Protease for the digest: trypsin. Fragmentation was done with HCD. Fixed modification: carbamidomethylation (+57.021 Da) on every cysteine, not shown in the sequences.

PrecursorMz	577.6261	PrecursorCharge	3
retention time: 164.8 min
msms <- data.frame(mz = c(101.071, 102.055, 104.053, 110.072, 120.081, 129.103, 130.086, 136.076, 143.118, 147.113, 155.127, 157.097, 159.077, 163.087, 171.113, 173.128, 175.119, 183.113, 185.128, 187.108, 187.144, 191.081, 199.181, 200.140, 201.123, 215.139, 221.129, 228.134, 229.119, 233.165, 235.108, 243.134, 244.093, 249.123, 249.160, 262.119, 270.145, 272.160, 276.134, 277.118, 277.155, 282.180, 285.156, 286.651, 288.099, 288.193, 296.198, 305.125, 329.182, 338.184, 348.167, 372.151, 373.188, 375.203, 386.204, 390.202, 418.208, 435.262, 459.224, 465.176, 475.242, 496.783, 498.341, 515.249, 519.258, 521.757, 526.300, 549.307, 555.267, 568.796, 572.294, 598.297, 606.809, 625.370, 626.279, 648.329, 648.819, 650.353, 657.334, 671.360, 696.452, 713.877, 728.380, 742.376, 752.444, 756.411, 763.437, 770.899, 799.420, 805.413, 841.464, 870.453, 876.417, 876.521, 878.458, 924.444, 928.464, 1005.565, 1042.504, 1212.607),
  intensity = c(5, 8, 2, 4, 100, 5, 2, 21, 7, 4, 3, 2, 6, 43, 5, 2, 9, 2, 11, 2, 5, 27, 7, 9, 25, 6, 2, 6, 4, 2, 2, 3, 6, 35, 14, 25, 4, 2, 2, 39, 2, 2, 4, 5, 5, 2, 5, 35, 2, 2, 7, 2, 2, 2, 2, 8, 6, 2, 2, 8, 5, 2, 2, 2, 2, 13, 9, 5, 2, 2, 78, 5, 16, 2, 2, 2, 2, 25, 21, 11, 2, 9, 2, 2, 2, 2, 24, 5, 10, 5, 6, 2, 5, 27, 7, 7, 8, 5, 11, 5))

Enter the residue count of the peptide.
It contains 14 residues.

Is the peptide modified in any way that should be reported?
Yes. Present: carbamylation on the N-terminus.

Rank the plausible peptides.
* (+43.01)-FNLTGLNEQVPHYR (secure)

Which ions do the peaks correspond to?
101.071 is imm Q, 102.055 is imm E, 110.072 is imm H, 120.081 is imm F, 136.076 is imm Y, 143.118 is int(GL-CO), 159.077 is int(TG), 163.087 is a1, 171.113 is int(GL), 175.119 is y1, 187.144 is int(LT-CO), 191.081 is b1, 200.140 is int(NL-CO), 215.139 is int(LT), 228.134 is int(NL), 244.093 is int(NE), 272.160 is int(LTG), 285.156 is int(GLN), 286.651 is y4 2+, 288.099 is b2-NH3, 305.125 is b2, 329.182 is int(NLT), 338.184 is y2, 372.151 is int(NEQ), 386.204 is int(NLTG), 418.208 is b3, 475.242 is y3, 519.258 is b4, 521.757 is y8 2+, 555.267 is y4-NH3, 572.294 is y4, 598.297 is y10-NH3 2+, 606.809 is y10 2+, 648.329 is y11-H2O 2+, 648.819 is y11-NH3 2+, 657.334 is y11 2+, 671.360 is y5, 713.877 is y12 2+, 770.899 is y13 2+, 799.420 is y6, 928.464 is y7, 1042.504 is y8, 1212.607 is y10

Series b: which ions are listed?
b1, b2, b3 and b4.